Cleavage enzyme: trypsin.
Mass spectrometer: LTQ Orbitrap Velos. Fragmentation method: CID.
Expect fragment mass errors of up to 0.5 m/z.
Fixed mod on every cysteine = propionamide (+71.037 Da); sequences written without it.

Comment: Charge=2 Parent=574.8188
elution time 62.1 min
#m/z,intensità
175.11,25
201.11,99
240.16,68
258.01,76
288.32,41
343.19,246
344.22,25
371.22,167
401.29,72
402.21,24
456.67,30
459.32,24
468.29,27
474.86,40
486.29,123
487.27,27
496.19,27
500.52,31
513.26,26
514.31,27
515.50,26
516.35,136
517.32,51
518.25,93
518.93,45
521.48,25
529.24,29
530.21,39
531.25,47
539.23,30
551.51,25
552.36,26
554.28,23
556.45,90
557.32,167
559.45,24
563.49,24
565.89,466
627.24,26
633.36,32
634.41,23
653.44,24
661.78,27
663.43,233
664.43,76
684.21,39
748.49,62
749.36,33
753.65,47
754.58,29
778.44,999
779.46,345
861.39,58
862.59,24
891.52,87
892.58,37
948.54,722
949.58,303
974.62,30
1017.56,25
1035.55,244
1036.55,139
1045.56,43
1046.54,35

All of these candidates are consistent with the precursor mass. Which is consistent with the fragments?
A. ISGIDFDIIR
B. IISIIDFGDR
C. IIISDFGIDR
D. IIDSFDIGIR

(A)
The matched b and y ions number 19 for A, 4 for B, 4 for C and 6 for D.

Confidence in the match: 99%
Ion assignments:
175.11	y1 +R
288.32	y2 +I
401.29	y3 +I
516.35	y4 +D
663.43	y5 +F
778.44	y6 +D
891.52	y7 +I
948.54	y8 +G
474.86	y8^2
1035.55	y9 +S
518.25	y9^2
201.11	b2 +IS
371.22	b4 +GI
486.29	b5 +D
633.36	b6 +F
748.49	b7 +D
861.39	b8 +I
974.62	b9 +I
1017.56	y9-H2O
240.16	b3-H2O
468.29	b5-H2O
343.19	a4
565.89	prec-H2O^2
402.21	y3 13C
487.27	b5 13C
517.32	y4 13C
664.43	y5 13C
749.36	b7 13C
779.46	y6 13C
862.59	b8 13C
892.58	y7 13C
949.58	y8 13C
1036.55	y9 13C